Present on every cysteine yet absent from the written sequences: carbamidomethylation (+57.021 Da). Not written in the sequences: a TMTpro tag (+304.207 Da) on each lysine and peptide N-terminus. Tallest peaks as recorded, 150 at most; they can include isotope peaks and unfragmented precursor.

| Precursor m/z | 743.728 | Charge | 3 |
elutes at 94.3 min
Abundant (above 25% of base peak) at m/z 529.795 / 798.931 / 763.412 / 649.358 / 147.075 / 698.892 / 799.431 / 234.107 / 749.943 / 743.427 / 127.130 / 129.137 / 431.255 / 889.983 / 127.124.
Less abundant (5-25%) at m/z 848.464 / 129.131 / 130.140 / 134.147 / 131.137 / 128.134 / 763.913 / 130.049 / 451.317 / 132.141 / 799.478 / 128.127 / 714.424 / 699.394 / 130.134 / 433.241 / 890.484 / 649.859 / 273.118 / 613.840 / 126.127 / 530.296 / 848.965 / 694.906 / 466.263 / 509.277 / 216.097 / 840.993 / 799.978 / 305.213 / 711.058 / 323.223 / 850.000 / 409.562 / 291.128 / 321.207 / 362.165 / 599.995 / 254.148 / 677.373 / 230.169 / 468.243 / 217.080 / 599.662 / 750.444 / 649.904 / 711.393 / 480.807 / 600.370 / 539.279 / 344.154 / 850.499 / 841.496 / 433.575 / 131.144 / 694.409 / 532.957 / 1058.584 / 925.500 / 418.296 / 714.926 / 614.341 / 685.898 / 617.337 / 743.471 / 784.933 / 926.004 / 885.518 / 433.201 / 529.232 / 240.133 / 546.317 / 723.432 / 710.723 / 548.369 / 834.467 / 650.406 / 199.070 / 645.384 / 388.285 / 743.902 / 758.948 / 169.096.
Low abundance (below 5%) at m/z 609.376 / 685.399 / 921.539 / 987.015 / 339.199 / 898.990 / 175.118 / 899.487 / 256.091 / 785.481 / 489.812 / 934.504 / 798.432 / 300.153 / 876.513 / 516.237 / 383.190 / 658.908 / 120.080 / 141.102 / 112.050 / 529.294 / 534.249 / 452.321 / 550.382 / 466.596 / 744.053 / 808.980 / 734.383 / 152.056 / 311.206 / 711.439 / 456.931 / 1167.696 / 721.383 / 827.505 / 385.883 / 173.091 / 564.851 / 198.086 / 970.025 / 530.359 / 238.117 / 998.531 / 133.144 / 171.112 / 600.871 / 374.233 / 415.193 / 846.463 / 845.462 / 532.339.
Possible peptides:
1. GS[+79.9663]PKPAAVEAVTAAGSQ | 99%
Calculated mass: 2228.1699 Da | Intensity explained: 73% | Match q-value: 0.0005 | Precursor neutral mass: 2228.162 Da | Specificity: one end was not made by the enzyme
Fragment matches: reporter 126.127 | reporter 127.124 | reporter 127.130 | reporter 128.127 | reporter 128.134 | reporter 129.131 | reporter 129.137 | reporter 130.134 | reporter 130.140 | reporter 131.137 | reporter 131.144 | reporter 132.141 | reporter 133.144 | reporter 134.147 | int PA-28 141.102 | y1 147.075 | int PA 169.096 | int AV 171.112 | int TA 173.091 | y2-18 216.097 | y2-17 217.080 | y2 234.107 | int PAA 240.133 | y3-18 273.118 | y3 291.128 | int AVE 300.153 | cleaved tag 305.213 | int PAAV 339.199 | y4-18 344.154 | y4 362.165 | y5-18 415.193 | b2-98 431.255 | y5 433.201 | int PAAVE 468.243 | b4-98^2 480.807 | y6-18 516.237 | b2 529.232 | b4^2 529.795 | b4^2+i 530.296 | int PK 530.359 | y6 534.249 | int PAAVEA 539.279 | b6-98^2 564.851 | b7-98^2 600.370 | b7-98^2+i 600.871 | b6^2 613.840 | b6^2+i 614.341 | b7^2 649.358 | b7^2+i 649.859 | b8-98^2 649.904 | b8-98^2+i 650.406 | b8^2 698.892 | b8^2+i 699.394 | b9-98^2 714.424 | b9-98^2+i 714.926 | b10-98^2 749.943 | b10-98^2+i 750.444 | b9^2 763.412 | b9^2+i 763.913 | b10^2 798.931 | b10^2+i 799.431 | b11-98^2 799.478 | b11-98^2+i 799.978 | b11^2 848.464 | b11^2+i 848.965 | b12-98^2 850.000 | b12-98^2+i 850.499 | b13-98^2 885.518 | b12-18^2 889.983 | b12-18^2+i 890.484 | b12^2 898.990 | b12^2+i 899.487 | b13-18^2 925.500 | b13-18^2+i 926.004 | b13^2 934.504 | b14^2 970.025 | b15^2 998.531 | b4 1058.584

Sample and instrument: Experimental condition: fraction: 1. The protein sample was treated with trypsin for digestion. Fragmentation by HCD.